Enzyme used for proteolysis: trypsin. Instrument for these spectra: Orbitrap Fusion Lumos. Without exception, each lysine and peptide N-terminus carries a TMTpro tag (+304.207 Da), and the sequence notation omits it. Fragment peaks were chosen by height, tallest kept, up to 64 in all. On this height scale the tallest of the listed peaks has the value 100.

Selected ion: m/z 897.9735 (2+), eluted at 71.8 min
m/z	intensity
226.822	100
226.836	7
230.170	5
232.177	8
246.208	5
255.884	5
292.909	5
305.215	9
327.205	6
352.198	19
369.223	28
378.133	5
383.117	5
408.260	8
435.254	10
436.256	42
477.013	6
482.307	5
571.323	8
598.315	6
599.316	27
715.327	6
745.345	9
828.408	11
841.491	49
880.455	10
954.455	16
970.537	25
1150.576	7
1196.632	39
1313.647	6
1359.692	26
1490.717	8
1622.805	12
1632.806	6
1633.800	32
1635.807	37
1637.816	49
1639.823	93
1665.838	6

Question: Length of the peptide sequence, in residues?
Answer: Its length is 12 residues.

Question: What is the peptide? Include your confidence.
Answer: MYPEEPVYLPPR
Estimated probability: 99%

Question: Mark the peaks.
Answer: cleaved tag at 305.215; y3-NH3 at 352.198; y3 at 369.223; a1 at 408.260; b1 at 436.256; y4 at 482.307; a2 at 571.323; b2 at 599.316; internal PEEPVY at 715.327; y7 at 841.491; b5 at 954.455; y8 at 970.537; b7 at 1150.576; y10 at 1196.632; b8 at 1313.647; y11 at 1359.692

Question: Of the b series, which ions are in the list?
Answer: b1, b2, b5, b7 and b8.